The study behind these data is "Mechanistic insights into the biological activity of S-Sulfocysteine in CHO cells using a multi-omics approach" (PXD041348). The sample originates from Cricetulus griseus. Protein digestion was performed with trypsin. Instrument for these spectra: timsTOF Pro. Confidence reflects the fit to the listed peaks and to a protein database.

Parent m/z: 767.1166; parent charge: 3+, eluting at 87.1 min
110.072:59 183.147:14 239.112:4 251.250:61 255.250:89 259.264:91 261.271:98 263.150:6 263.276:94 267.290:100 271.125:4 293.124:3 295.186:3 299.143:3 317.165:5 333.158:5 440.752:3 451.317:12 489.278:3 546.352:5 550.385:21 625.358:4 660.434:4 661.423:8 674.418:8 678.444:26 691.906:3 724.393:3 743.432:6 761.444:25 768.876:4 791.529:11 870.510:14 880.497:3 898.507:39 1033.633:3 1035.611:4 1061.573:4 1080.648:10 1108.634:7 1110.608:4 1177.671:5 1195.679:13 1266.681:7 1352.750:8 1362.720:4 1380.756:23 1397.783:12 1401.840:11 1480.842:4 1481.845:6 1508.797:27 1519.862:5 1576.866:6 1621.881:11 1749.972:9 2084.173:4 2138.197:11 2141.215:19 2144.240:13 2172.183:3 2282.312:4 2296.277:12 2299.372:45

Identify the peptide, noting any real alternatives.
[TMTpro]-LQQSHPLSANQIQVK[TMTpro] (confidence 99%)

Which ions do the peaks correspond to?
{"110.07": "H immonium", "440.75": "b5-H2O++", "451.32": "y1", "489.28": "b6-H2O++", "546.35": "b2", "550.39": "y2", "625.36": "b9-NH3++", "660.43": "y3-H2O", "661.42": "y3-NH3", "674.42": "b3", "678.44": "y3", "743.43": "b4-H2O", "761.44": "b4", "791.53": "y4", "870.51": "a5", "880.50": "b5-H2O", "898.51": "b5", "1033.63": "y6", "1080.65": "a7", "1108.63": "b7", "1177.67": "b8-H2O", "1195.68": "b8", "1352.75": "a10", "1362.72": "b10-H2O", "1380.76": "b10", "1401.84": "y10", "1508.80": "b11", "1621.88": "b12", "1749.97": "b13"}

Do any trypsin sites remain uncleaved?
No, none.

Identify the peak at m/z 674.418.
m/z 674.418, ion b3, the first 3 residues (LQQ), charge 1+.

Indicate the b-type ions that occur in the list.
b2, b3, b4, b5, b7, b8, b10, b11, b12 and b13.

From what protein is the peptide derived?
Spectrin alpha chain, non-erythrocytic 1 (Sptan1, A0A8C2QFY8), residues 321 to 335 (other genes whose proteins hold it: 1).